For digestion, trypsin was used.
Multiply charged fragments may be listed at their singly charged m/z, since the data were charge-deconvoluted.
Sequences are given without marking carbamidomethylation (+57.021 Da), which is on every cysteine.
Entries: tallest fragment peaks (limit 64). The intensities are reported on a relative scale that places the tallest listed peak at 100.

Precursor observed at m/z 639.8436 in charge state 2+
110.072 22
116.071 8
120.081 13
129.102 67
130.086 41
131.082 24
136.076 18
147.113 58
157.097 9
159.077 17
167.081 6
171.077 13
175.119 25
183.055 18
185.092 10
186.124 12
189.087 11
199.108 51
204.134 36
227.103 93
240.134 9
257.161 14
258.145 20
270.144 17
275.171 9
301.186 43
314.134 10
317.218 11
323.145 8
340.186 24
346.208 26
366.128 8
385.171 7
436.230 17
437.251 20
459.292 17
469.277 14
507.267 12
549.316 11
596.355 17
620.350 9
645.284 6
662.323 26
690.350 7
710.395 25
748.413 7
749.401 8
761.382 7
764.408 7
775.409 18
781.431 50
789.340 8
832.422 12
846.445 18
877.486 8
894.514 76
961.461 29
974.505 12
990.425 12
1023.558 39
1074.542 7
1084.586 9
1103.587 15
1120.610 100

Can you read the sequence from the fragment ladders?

The precursor at m/z 639.8436, charge 2+, has a neutral mass of 1277.673 Da.

Reading the y ions from the C-terminus, with water plus a proton (19.018) as the start:
y1 147.113: +128.095 = K
y2 275.171: +128.058 = Q
y3 346.208: +71.037 = A
y4 459.292: +113.084 = L/I
y5 596.355: +137.063 = H
y6 710.395: +114.040 = N
y7 781.431: +71.036 = A
y8 894.514: +113.083 = L/I
y9 1023.558: +129.044 = E
y10 1120.610: +97.052 = P
Last y ion to MH+: 158.07 = a gap that fits A + S, or G + T (order open)

b series, read from the N-terminus, beginning at a proton (1.007):
b2 159.077: +158.070 = a gap that fits A + S, or G + T (order open)
b4 385.171: +226.094 = a gap that fits E + P (order open)

Partial sequence: (158.070 Da)PELANHLAQK. L is written for L/I.

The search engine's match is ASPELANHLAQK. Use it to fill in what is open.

AS accounts for the 158.070 gap (calc. 158.069).
Total: 1277.673 Da calculated, 1277.673 Da from the precursor.

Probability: 99%
Peak identities: [(1120.610, "y10"), (227.103, "internal PE"), (894.514, "y8"), (129.102, "y1-18"), (147.113, "y1"), (199.108, "internal PE-28"), (781.431, "y7"), (130.086, "y1-17"), (1023.558, "y9"), (346.208, "y3"), (662.323, "internal PELANH"), (710.395, "y6"), (131.082, "a2"), (340.186, "internal PEL"), (110.072, "immonium H"), (258.145, "y2-17"), (596.355, "y5"), (159.077, "b2"), (459.292, "y4"), (436.230, "internal LANH"), (1103.587, "y10-17"), (257.161, "y2-18"), (314.134, "internal SPE"), (185.092, "internal SP"), (275.171, "y2"), (157.097, "internal SP-28"), (323.145, "internal ANH"), (877.486, "y8-17"), (764.408, "y7-17"), (385.171, "b4"), (167.081, "internal SP-18")]